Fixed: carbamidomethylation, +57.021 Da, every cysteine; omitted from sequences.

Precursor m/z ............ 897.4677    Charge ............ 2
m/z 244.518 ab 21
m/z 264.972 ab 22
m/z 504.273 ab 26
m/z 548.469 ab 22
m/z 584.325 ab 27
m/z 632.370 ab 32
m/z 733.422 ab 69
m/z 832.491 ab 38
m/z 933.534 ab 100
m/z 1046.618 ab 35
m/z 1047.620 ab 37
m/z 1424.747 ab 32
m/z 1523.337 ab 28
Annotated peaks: {"632.370": "y5", "733.422": "y6", "832.491": "y7", "933.534": "y8", "1046.618": "y9", "1047.620": "y9 isotope"}
Top hit: ALADDDFLTVTGK[Lactyl]TVR
P(correct): 0.40
Measured neutral mass: 1792.921 Da

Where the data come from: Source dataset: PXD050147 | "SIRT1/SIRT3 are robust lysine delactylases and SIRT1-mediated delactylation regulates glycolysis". Sample source (organism): Homo sapiens. The sample: strain: HepG2; material: cells; health: hepatoblastoma; genotype: wild type; extract: lysine lactylation peptide enrichment (pan anti-Kla). The peptides result from digestion with trypsin. Fragmentation: HCD; instrument: Q Exactive HF.